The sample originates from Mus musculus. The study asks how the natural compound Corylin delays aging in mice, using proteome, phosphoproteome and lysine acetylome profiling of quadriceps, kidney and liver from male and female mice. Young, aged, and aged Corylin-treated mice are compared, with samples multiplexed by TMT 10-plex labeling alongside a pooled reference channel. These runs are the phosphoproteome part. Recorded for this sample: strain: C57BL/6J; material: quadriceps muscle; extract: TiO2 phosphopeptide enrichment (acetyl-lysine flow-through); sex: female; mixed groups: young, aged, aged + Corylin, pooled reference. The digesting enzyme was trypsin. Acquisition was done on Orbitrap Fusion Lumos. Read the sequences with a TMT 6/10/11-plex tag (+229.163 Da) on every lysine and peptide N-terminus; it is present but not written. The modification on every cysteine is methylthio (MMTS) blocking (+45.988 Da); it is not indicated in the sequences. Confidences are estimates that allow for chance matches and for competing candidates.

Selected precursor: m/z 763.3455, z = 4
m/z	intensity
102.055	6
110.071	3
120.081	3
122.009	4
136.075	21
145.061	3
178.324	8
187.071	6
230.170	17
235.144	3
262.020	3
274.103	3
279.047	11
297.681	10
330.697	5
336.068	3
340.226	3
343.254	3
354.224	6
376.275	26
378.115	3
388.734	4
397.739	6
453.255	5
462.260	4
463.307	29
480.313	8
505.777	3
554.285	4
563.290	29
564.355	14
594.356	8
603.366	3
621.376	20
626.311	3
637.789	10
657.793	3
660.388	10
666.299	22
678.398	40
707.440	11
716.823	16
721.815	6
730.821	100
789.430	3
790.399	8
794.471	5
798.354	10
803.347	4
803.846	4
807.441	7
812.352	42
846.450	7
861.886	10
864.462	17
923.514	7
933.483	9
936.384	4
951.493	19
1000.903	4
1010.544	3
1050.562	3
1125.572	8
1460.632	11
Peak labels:
102.055	Imm-E
110.071	Imm-H
136.075	Imm-Y
145.061	int(SG)
187.071	int(GE)
230.170	intact tag
274.103	int(SGE)
279.047	int(CE)
297.681	b3++
330.697	y5-H2O++
336.068	int(CGE)
343.254	b1
354.224	b4++
376.275	y1
378.115	int(VCE)
388.734	b5-H2O++
397.739	b5++
453.255	b6-H2O++
462.260	b6++
463.307	y2
480.313	b2
505.777	b7++
554.285	b8-H2O++
563.290	b8++
564.355	y3
594.356	b3
603.366	y4-H2O
621.376	y4
637.789	b9++
660.388	y5-H2O
666.299	b10++
678.398	y5
707.440	b4
721.815	b11-H2O++
730.821	b11++
789.430	y6-H2O
794.471	b5
803.347	b12-H2O++
803.846	b12-NH3++
807.441	y6
812.352	b12++
846.450	y7-H2O
861.886	b13++
864.462	y7
923.514	b6
933.483	y8-H2O
936.384	b14++
951.493	y8
1000.903	b15++
1010.544	b7
1050.562	y9
1125.572	b8
1460.632	b11
Putative IDs:
1. IHNLSESDCGEYVCEVSGEGGTSK (secure, 99%)
Chemical formula: C119[13C]8H202N30[15N]2O46S4
Bonds covered: 23 of 23
Protein's organism: Mus musculus